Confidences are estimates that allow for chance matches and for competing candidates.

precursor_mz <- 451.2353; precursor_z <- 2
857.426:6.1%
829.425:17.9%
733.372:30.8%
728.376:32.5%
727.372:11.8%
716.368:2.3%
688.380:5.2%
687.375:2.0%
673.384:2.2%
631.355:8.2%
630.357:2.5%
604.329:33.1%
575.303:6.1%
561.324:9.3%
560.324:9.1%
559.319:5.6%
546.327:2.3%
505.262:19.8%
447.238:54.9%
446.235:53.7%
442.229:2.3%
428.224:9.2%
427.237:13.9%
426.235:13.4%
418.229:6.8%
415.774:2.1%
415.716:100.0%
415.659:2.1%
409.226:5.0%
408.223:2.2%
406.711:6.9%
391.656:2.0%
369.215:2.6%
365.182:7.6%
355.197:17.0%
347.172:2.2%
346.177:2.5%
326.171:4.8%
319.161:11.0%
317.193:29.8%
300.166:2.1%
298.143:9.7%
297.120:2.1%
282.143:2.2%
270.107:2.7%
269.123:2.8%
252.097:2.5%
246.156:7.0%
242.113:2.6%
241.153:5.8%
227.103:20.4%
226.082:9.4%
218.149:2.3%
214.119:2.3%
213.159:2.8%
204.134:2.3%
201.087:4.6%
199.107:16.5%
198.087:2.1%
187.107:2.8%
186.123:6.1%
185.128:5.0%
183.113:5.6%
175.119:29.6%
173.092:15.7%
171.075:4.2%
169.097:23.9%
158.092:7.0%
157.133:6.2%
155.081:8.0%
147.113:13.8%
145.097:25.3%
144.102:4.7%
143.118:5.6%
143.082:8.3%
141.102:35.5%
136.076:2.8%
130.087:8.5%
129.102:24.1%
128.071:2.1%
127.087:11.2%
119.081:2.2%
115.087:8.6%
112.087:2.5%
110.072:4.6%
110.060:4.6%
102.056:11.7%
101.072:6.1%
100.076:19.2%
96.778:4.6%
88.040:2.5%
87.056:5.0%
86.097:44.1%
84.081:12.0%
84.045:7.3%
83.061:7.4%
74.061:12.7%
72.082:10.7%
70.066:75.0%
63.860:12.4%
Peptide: APEVSVGDK
Certainty: high
Matched intensity: 38%; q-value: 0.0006; Peptide ends: one end was not made by the enzyme; Order taken from the database: G7-D8
Peak annotations: y8^2 (415.716), imm. P (70.066), a2 (141.102), y6 (604.329), y7 (733.372), y1-18 (129.102), b2 (169.097), y5 (505.262), y1 (147.113), imm. K-17 (84.081), imm. E (102.056), y3 (319.161), imm. V (72.082), b3 (298.143), y1-17 (130.087), imm. E-18 (84.045), y8-18^2 (406.711), y4 (418.229), internal-PEV (326.171), imm. D (88.040), prec-18^2 (442.229)

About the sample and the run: The sample was digested using trypsin. Acquisition: HCD on Q Exactive.